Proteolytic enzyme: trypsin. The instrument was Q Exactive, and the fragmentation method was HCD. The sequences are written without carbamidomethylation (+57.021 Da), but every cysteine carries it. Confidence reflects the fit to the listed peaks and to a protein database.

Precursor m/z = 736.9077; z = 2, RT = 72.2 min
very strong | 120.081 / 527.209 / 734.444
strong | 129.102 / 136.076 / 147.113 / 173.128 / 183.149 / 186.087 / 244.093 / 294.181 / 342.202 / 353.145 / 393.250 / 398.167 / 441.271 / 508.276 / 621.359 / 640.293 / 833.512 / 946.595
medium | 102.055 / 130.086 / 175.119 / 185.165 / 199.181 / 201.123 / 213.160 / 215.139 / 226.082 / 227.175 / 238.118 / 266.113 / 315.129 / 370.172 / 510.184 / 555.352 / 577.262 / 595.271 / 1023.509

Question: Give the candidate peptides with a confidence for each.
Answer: [-17.0265]-QTANELVLIDVFK
Assignment confidence: 99%
Next best: none

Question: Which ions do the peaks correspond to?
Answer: imm. E 102.055, imm. F 120.081, y1-H2O 129.102, y1-NH3 130.086, y1 147.113, internal-LV-CO 185.165, internal-AN 186.087, internal-LI-CO 199.181, internal-LV 213.160, internal-NE-H2O 226.082, internal-LI 227.175, internal-NE 244.093, b3-H2O 266.113, y2 294.181, internal-ANE 315.129, internal-ELV 342.202, a4 370.172, y3 393.250, b4 398.167, internal-VLID 441.271, y4 508.276, b5-NH3 510.184, b5 527.209, y5 621.359, b6 640.293, y6 734.444, y7 833.512, y8 946.595

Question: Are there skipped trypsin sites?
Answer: No missed sites.

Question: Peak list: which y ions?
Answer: y1, y2, y3, y4, y5, y6, y7 and y8.

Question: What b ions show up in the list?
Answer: b4, b5 and b6.

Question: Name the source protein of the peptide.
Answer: L-lactate dehydrogenase (ldh, A3DCA4, Acetivibrio thermocellus), residues 30 to 42.